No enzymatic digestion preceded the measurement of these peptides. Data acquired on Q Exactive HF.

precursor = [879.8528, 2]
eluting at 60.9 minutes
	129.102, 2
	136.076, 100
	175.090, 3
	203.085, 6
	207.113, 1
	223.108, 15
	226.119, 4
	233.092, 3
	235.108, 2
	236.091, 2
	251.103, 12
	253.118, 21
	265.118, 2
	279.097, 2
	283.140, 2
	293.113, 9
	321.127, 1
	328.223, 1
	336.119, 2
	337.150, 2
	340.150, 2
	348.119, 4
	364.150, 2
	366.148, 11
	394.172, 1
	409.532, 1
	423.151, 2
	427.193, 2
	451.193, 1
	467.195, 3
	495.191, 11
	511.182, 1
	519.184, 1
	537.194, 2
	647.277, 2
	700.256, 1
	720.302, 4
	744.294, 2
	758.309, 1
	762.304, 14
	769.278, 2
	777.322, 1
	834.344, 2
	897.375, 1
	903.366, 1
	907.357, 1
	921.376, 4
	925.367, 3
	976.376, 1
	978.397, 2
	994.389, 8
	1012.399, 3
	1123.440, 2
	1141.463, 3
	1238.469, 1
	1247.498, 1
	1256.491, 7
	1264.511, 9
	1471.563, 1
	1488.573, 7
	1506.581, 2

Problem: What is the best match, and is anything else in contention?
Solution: MAYEPQGGSGYDYSYA - 0.99

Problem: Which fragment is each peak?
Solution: y(2) (253.118), y(3) (340.150), y(12) (1264.511), b(2) (203.085), b(3) (366.148), b(4) (495.191), b(6) (720.302), b(7) (777.322), b(8) (834.344), b(9) (921.376), b(10) (978.397), b(11) (1141.463), b(12) (1256.491), b(14) (1506.581), y(2)-H2O (235.108), b(9)-H2O (903.366), b(11)-H2O (1123.440), b(12)-H2O (1238.469), b(14)-H2O (1488.573), a(2) (175.090), a(4) (467.195), internal YS-CO (223.108), internal PQ (226.119), internal YS-H2O (233.092), internal YS (251.103), internal YE-CO (265.118), internal YD (279.097), internal PQG (283.140), internal YE (293.113), internal GYD (336.119), internal AYE (364.150), internal SGYD (423.151), internal PQGGS (427.193), imm. Y (136.076)

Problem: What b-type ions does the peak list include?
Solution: b2, b3, b4, b6, b7, b8, b9, b10, b11, b12 and b14.

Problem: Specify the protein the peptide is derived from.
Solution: Heterogeneous nuclear ribonucleoprotein K (HNRNPK, P61978, Homo sapiens), residues 359 to 374.